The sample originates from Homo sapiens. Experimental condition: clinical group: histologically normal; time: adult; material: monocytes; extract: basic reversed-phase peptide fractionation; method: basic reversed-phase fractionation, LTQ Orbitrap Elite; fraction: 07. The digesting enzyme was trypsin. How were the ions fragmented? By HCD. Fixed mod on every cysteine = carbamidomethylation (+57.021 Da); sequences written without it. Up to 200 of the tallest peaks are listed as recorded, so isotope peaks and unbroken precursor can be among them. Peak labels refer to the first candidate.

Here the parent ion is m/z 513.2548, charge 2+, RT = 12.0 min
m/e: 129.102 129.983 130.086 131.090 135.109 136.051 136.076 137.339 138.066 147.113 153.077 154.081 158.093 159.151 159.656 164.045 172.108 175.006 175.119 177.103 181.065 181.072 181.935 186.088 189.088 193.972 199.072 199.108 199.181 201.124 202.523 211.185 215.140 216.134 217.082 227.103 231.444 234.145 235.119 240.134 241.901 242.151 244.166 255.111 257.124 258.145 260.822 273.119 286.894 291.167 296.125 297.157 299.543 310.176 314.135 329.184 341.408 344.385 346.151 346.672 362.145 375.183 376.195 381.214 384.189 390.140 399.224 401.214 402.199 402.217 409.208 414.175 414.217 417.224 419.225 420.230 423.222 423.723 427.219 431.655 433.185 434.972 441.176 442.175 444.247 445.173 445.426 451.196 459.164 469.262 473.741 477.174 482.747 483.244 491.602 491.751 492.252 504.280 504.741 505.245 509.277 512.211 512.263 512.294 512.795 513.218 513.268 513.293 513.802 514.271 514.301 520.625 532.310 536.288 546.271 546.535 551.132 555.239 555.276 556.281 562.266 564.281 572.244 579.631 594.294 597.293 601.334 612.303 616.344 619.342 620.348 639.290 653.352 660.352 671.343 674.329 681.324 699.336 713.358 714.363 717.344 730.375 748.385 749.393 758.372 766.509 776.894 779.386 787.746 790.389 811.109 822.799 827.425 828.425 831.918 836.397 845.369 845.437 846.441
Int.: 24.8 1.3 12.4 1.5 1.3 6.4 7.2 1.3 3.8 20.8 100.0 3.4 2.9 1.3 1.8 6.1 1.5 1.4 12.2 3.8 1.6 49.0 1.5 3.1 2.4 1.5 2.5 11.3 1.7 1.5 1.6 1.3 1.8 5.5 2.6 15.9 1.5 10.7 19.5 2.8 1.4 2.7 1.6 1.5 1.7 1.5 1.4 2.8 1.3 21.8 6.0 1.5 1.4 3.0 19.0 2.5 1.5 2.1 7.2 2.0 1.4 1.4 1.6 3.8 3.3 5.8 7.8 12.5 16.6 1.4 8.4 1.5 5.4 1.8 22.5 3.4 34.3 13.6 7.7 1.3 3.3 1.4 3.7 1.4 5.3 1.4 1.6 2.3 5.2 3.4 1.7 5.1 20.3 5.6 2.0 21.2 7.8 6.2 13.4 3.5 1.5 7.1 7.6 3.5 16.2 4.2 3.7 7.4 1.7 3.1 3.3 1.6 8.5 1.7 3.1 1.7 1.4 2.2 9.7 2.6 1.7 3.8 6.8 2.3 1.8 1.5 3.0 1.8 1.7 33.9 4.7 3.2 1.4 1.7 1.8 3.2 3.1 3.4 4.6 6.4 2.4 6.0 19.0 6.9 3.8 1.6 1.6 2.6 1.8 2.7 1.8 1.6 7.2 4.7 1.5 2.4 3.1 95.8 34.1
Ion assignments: 129.10: y1-H2O | 130.09: y1-NH3 | 131.09: y1-NH3 isotope | 147.11: y1 | 153.08: a1 | 154.08: a1 isotope | 158.09: int. QG-CO | 181.07: b1 | 186.09: int. QG | 189.09: int. ES-CO | 199.07: int. ES-H2O | 199.11: int. PE-CO | 201.12: int. SI | 216.13: y2-H2O | 217.08: int. ES | 227.10: int. PE | 234.15: y2 | 242.15: int. IQ | 255.11: int. QGS-H2O | 258.15: y5-NH3++ | 273.12: int. QGS | 291.17: y3 | 296.13: int. PES-H2O | 310.18: y6++ | 314.14: int. PES | 329.18: int. SIQ | 401.21: y4-H2O | 402.20: y4-NH3 | 402.22: y4-H2O isotope | 414.22: y8-H2O++ | 419.23: y4 | 420.23: y4 isotope | 423.22: y8++ | 423.72: y8++ isotope | 427.22: int. PESI | 504.74: parent-NH3++ | 505.25: parent-NH3++ isotope | 532.31: y5 | 555.28: int. PESIQ | 556.28: int. PESIQ isotope | 601.33: y6-H2O | 612.30: int. PESIQG | 619.34: y6 | 620.35: y6 isotope | 730.38: y7-H2O | 748.39: y7 | 749.39: y7 isotope | 827.43: y8-H2O | 828.43: y8-H2O isotope | 845.44: y8 | 846.44: y8 isotope
Top candidate: [Carbamyl]-HPESIQGSK 99%
Modifications: carbamylation on the N-terminus; Precursor mass error: +1.2 ppm; Matched intensity: 64%; Backbone bonds with an ion: 8 of 8; Measured neutral mass: 1024.495 Da; Stretches of unproven order: none